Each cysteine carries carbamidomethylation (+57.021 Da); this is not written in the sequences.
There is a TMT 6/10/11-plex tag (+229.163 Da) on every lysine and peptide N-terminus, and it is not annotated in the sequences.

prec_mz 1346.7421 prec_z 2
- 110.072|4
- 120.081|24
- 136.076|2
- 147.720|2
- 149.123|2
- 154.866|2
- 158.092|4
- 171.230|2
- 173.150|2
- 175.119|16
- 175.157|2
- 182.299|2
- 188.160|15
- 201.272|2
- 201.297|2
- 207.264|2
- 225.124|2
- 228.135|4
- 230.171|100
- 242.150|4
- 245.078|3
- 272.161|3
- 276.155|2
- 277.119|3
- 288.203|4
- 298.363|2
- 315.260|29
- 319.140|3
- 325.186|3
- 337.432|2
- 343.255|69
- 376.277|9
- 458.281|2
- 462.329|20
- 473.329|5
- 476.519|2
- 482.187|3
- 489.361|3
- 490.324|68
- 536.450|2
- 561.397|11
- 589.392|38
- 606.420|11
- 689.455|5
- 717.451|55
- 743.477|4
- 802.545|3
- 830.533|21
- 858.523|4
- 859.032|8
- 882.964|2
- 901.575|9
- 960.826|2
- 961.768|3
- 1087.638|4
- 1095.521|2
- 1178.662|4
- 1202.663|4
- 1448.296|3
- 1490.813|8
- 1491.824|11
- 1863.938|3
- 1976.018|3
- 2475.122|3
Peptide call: LFVQLAGEDAEISAFELQTILR
Conf.: very strong, 99%
Theoretical neutral mass: 2691.4686 Da
Error: +0.4 ppm
Bond coverage: 11 of 21
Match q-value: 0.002
Measured neutral mass: 2691.470 Da
Residues the ladder does not order: G7-E8, A10-E16, L17-I20
Annotated peaks:
- 110.072|4 [none]
- 120.081|24 [F immonium]
- 136.076|2 [none]
- 147.720|2 [none]
- 149.123|2 [none]
- 154.866|2 [none]
- 158.092|4 [y1-NH3]
- 171.230|2 [none]
- 173.150|2 [none]
- 175.119|16 [y1]
- 175.157|2 [none]
- 182.299|2 [none]
- 188.160|15 [none]
- 201.272|2 [none]
- 201.297|2 [none]
- 207.264|2 [none]
- 225.124|2 [none]
- 228.135|4 [internal-VQ]
- 230.171|100 [intact tag]
- 242.150|4 [internal-QL]
- 245.078|3 [internal-ED]
- 272.161|3 [internal-ISA]
- 276.155|2 [none]
- 277.119|3 [internal-FE]
- 288.203|4 [y2]
- 298.363|2 [none]
- 315.260|29 [a1]
- 319.140|3 [none]
- 325.186|3 [none]
- 337.432|2 [none]
- 343.255|69 [b1]
- 376.277|9 [none]
- 458.281|2 [none]
- 462.329|20 [a2]
- 473.329|5 [none]
- 476.519|2 [none]
- 482.187|3 [none]
- 489.361|3 [none]
- 490.324|68 [b2]
- 536.450|2 [none]
- 561.397|11 [a3]
- 589.392|38 [b3]
- 606.420|11 [none]
- 689.455|5 [a4]
- 717.451|55 [b4]
- 743.477|4 [y6]
- 802.545|3 [a5]
- 830.533|21 [b5]
- 858.523|4 [none]
- 859.032|8 [none]
- 882.964|2 [none]
- 901.575|9 [b6]
- 960.826|2 [none]
- 961.768|3 [none]
- 1087.638|4 [b8]
- 1095.521|2 [none]
- 1178.662|4 [none]
- 1202.663|4 [b9]
- 1448.296|3 [none]
- 1490.813|8 [y13]
- 1491.824|11 [y13+i]
- 1863.938|3 [none]
- 1976.018|3 [none]
- 2475.122|3 [none]

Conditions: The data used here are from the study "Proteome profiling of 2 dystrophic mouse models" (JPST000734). Origin (species): Mus musculus. Peptides were generated by digestion with trypsin. Instrument: Q Exactive, HCD.